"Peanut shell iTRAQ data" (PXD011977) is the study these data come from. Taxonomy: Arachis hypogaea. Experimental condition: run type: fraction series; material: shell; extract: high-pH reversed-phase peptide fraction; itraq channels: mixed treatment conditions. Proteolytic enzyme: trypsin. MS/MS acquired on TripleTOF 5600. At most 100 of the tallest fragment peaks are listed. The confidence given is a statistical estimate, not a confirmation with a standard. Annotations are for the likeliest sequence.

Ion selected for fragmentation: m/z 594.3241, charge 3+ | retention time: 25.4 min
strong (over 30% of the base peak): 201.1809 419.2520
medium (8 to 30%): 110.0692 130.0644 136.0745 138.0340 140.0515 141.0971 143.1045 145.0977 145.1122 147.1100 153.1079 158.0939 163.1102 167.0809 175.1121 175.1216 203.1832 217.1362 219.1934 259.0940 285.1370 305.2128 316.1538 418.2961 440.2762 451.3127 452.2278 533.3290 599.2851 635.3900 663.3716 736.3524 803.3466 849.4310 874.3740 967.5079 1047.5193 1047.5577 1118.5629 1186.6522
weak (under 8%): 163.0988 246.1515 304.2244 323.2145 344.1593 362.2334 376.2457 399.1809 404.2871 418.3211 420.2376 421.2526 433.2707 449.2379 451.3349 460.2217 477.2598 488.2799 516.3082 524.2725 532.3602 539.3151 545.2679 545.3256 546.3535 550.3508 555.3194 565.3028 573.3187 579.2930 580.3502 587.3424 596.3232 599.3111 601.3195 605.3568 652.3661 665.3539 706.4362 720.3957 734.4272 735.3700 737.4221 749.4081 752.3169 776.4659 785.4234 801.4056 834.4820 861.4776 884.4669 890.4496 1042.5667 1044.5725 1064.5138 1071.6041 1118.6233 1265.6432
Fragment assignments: y1 +R = 175.12; y3 +NY = 452.23; y4 +F = 599.29; y5 +H = 736.35; y6 +L = 849.43; y8 +PT = 1047.52; y8^2 = 524.27; y9 +A = 1118.56; y10 +F = 1265.64; b1 +[+304.2054]-N = 419.25; b2 +P = 516.31; b3 +F = 663.37; b4 +A = 734.43; b9^2 = 665.35; y1-NH3 = 158.09; a3 = 635.39; Imm-H = 110.07; Imm-Y = 136.07; cleaved tag = 305.21
Top candidate: [+304.2054]-NPFAPTLHFNYR, 0.90
Modifications: an iTRAQ 8-plex tag on the N-terminus
Molecular formula: C77[13C]7H121N22[15N]O20
Monoisotopic mass: 1779.9363 Da
Mass error: +7.9 ppm
Backbone bonds with an ion: 9 of 11
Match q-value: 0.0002
Source protein: coproporphyrinogen oxidase (Ahy_B07g088937, A0A444YFW7)
Position in protein: 188-199